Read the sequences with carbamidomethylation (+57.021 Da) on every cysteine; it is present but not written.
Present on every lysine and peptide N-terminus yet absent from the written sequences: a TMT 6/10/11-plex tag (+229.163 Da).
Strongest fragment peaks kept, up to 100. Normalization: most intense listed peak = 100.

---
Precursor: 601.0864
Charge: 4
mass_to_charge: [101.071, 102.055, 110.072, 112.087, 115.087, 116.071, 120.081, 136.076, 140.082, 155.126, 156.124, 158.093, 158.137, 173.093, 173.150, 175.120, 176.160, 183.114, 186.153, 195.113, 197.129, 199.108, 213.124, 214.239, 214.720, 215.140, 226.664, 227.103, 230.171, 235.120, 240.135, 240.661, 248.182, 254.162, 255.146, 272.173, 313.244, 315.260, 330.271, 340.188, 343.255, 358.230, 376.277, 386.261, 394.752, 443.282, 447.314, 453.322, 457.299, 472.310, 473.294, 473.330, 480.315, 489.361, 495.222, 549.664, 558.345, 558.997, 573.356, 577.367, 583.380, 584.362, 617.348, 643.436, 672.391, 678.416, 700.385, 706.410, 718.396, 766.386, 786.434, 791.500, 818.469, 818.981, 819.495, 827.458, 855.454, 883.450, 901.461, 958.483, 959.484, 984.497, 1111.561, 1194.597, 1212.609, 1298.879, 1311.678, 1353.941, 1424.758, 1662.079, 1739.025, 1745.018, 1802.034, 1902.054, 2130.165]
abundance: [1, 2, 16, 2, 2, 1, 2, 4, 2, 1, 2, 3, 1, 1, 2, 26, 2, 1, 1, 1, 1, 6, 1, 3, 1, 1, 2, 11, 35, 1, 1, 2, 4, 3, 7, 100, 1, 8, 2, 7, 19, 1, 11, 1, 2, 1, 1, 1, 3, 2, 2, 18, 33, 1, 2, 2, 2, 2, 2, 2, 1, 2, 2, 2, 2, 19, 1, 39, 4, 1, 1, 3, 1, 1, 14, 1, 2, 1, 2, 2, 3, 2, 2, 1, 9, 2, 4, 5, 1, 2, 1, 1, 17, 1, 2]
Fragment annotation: 102.055 -> immonium E, 110.072 -> immonium H, 112.087 -> immonium R-NH3, 158.093 -> y1-NH3, 175.120 -> y1, 199.108 -> internal PE-CO, 227.103 -> internal PE, 230.171 -> cleaved tag, 235.120 -> internal HP, 240.661 -> b2++, 254.162 -> y2-H2O, 255.146 -> y2-NH3, 272.173 -> y2, 315.260 -> a1, 340.188 -> internal PEL, 343.255 -> b1, 473.294 -> internal KD, 480.315 -> b2, 495.222 -> internal DHEL, 577.367 -> b3, 617.348 -> internal GSKD, 672.391 -> b14+++, 678.416 -> a4, 706.410 -> b4, 766.386 -> y6, 791.500 -> a5, 819.495 -> b5, 1902.054 -> b13, 2130.165 -> b15
Putative peptide: IHPELVTGSKDHELDPR
Chance of being right: 99%
Lower-ranked matches: nothing close
PTMs: only the fixed ones | Chemical formula: C100[13C]8H175N27[15N]2O32 | Bond coverage: 10 of 16 | Organism: Homo sapiens | Precursor neutral mass: 2400.316 Da | Residues the ladder does not order: V6-D11, H12-E13

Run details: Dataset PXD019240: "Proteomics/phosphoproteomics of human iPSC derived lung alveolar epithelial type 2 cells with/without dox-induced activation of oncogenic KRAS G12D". The sample is from Homo sapiens. Conditions of this sample: strain: iPSC line with NKX2-1 GFP and SFTPC tdTomato reporters; material: iPSC-derived alveolar epithelial type 2 cells; genotype: doxycycline-inducible KRAS G12D in AAVS1; extract: whole proteome; tmt mix: doxycycline vs vehicle. Digested with trypsin. The measurements were made on Q Exactive HF-X. Processing: isotope clusters collapsed and converted to charge 1; other peaks left as measured.